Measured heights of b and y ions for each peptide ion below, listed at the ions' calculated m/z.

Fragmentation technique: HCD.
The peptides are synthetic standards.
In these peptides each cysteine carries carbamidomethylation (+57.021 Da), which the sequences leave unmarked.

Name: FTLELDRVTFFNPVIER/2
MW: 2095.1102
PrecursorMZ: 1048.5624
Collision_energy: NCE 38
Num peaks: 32
175.119 839 y1+
249.123 300 b2+
304.162 120 y2+
362.207 40 b3+
417.246 100 y3+
491.250 140 b4+
516.314 20 y4+
538.293 20 b9++
611.827 10 b10++
613.367 280 y5+
685.361 10 b11++
689.385 999 y11++
719.361 20 b6+
727.410 130 y6+
742.383 60 b12++
746.899 20 y12++
803.441 220 y13++
867.962 20 y14++
874.478 190 y7+
875.462 200 b7+
924.504 40 y15++
974.531 60 b8+
975.028 20 y16++
1021.547 230 y8+
1075.578 110 b9+
1122.594 480 y9+
1221.663 300 y10+
1222.647 240 b10+
1369.715 110 b11+
1483.758 270 b12+
1679.879 20 b14+
1922.006 20 b16+

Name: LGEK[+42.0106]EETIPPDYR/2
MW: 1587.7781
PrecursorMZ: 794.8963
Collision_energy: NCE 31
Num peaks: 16
171.113 30 b2+
175.119 30 y1+
300.155 140 b3+
338.182 490 y2+
453.209 40 y3+
470.261 100 b4+
550.262 50 y4+
599.304 40 b5+
647.315 999 y5+
760.399 80 y6+
829.394 30 b7+
861.446 120 y7+
942.478 10 b8+
990.489 140 y8+
1119.532 110 y9+
1289.637 20 y10+

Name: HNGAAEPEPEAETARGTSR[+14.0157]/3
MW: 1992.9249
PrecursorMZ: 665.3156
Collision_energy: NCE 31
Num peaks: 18
189.135 20 y1+
252.109 400 b2+
309.131 20 b3+
380.168 90 b4+
381.714 60 y7++
451.205 50 b5+
481.754 100 y9++
580.247 130 b6+
594.802 270 y11++
659.323 260 y12++
707.850 839 y13++
772.371 150 y14++
806.343 90 b8+
807.890 380 y15++
843.408 170 y16++
871.919 999 y17++
903.396 20 b9+
928.940 729 y18++

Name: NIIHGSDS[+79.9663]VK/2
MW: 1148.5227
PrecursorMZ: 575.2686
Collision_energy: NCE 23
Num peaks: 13
147.113 210 y1+
228.134 809 b2+
246.181 260 y2+
341.218 410 b3+
405.163 220 y7++
461.705 749 y8++
478.277 430 b4+
518.247 200 y9++
672.260 500 y6+
737.358 100 b7+
809.319 999 y7+
922.403 869 y8+
1003.424 90 b9+

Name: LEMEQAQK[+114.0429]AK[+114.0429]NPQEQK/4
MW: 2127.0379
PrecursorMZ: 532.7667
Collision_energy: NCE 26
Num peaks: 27
147.113 30 y1+
243.134 370 b2+
275.171 50 y2+
315.166 370 y5++
404.214 50 y3+
476.251 20 y10+++
493.257 50 y7++
499.930 20 y11+++
500.581 20 b11+++
503.217 40 b4+
528.775 140 y8++
532.273 759 y4+
542.617 50 y12+++
572.277 50 b9++
585.631 50 y13+++
629.325 999 y5+
631.276 60 b5+
649.844 230 y9++
661.318 40 b15+++
672.325 150 y15+++
702.313 40 b6+
713.873 80 y10++
743.368 120 y6+
749.392 240 y11++
813.421 150 y12++
830.371 30 b7+
877.943 120 y13++

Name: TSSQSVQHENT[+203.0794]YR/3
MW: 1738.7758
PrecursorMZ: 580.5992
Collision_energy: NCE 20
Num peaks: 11
189.087 340 b2+
404.178 30 b4+
511.731 20 y6++
575.760 50 y7++
625.294 50 y8++
668.810 190 y9++
718.337 70 b7+
732.839 130 y10++
756.352 20 y4+
776.355 999 y11++
819.871 150 y12++

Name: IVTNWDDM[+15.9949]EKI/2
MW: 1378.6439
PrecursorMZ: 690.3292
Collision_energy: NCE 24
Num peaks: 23
132.102 20 y1+
213.160 490 b2+
260.197 50 y2+
314.207 90 b3+
389.239 30 y3+
428.250 40 b4+
476.708 20 y7++
533.729 20 y8++
536.275 30 y4+
584.253 340 y9++
614.330 40 b5+
624.782 70 b10++
633.787 80 y10++
651.302 60 y5+
729.357 20 b6+
766.329 220 y6+
952.408 260 y7+
991.419 20 b8+
1066.451 210 y8+
1120.462 50 b9+
1167.499 999 y9+
1248.557 10 b10+
1266.567 70 y10+